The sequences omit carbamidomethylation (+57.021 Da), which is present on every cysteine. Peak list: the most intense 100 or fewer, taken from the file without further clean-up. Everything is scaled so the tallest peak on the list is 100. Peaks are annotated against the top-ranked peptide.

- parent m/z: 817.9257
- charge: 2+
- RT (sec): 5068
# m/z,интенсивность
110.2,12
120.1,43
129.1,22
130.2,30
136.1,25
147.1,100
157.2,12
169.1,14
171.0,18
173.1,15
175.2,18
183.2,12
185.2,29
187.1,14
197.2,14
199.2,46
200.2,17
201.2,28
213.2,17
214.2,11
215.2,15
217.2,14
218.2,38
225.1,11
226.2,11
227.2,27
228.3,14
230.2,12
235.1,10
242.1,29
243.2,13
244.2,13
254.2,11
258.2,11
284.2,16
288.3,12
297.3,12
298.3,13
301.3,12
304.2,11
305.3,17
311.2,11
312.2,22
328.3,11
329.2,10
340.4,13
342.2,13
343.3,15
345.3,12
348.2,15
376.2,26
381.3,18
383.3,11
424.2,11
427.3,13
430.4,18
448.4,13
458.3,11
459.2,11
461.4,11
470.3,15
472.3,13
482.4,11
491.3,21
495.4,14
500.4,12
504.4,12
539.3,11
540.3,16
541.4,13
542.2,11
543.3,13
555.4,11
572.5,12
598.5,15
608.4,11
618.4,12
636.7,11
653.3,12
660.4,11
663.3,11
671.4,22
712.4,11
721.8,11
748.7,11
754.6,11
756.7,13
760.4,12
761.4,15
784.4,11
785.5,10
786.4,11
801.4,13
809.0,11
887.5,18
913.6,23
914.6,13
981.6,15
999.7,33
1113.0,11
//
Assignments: 120.1 = immonium F; 129.1 = y1-H2O; 147.1 = y1; 201.2 = y2-NH3; 218.2 = y2; 225.1 = b2-NH3; 242.1 = b2; 305.3 = y3; 343.3 = b3; 376.2 = y4; 472.3 = b4; 543.3 = b5; 618.4 = y6-H2O; 653.3 = b6-H2O; 671.4 = b6; 784.4 = b7; 809.0 = prec-H2O^2; 981.6 = b9-H2O; 999.7 = b9
Likeliest peptide: LQTEAQLQSFIASAQ, probability 0.99
Elemental formula: C71H115N19O25
Monoisotopic mass: 1633.8312 Da
Intensity explained: 29%
Cleavages seen: 11 of 14
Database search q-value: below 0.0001

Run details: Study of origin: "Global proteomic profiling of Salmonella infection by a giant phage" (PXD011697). In terms of species, the sample is from Salmonella phage SPN3US. Recorded for this sample: material: cells; medium: M9CA medium with glucose. Protein digestion was performed with trypsin. Instrument | Orbitrap Fusion Lumos. Expect fragment mass errors of up to 0.5 m/z.